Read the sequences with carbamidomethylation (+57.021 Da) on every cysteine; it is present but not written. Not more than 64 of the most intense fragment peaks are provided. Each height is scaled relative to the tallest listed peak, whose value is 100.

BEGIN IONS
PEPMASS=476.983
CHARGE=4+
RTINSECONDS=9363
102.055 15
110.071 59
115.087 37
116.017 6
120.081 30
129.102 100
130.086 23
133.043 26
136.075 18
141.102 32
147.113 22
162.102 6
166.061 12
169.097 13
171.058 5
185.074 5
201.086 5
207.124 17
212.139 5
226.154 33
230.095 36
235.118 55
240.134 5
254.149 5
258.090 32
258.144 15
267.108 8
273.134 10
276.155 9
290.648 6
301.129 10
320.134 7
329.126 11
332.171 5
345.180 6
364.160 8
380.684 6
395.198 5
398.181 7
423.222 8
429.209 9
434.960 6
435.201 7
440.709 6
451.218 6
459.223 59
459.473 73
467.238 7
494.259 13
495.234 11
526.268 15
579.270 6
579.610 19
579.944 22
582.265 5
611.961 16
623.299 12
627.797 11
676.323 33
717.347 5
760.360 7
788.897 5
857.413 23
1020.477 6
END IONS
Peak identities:
147.113	y_1+
276.155	y_2+
423.222	y_3+
494.259	y_4+
623.299	y_5+
760.360	y_6+
380.684	y_6++
857.413	y_7+
429.209	y_7++
1020.477	y_8+
579.270	y_9++
627.797	y_10++
676.323	y_11++
451.218	y_11+++
788.897	y_13++
526.268	y_13+++
579.610	y_14+++
434.960	y_14++++
611.961	y_15+++
459.223	y_15++++
169.097	b_2+
329.126	b_3+
129.102	y_1-H2O+
130.086	y_1-NH3+
258.144	y_2-H2O+
141.102	a_2+
301.129	a_3+
332.171	int(PPH)
364.160	int(PHE)
398.181	int(PHY)
435.201	int(PHEA)
495.234	int(PPHY)
582.265	int(PHEAF)
102.055	imm(E)
110.071	imm(H)
120.081	imm(F)
133.043	imm(C(cam))
136.075	imm(Y)
459.473	y_15++++ isotope
579.944	y_14+++ isotope
Leading candidate: APCPKPPHYPHEAFEK
Est. probability: 0.99
Chemical formula: C88H125N23O23S; Theoretical neutral mass: 1903.9039 Da; Share of listed intensity explained: 71%; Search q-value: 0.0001; Protein: Uncharacterized protein (Bm137, A0A4E9FE40); Precursor neutral mass: 1903.903 Da; Residues whose order the peaks leave open: P4-K5

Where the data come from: Biological source: Brugia malayi. The sample: material: whole worms; time: adult male; treatment: PNGase F deglycosylation in 18O water; extract: total tryptic peptides (no enrichment). The digesting enzyme was trypsin. The instrument was Q Exactive.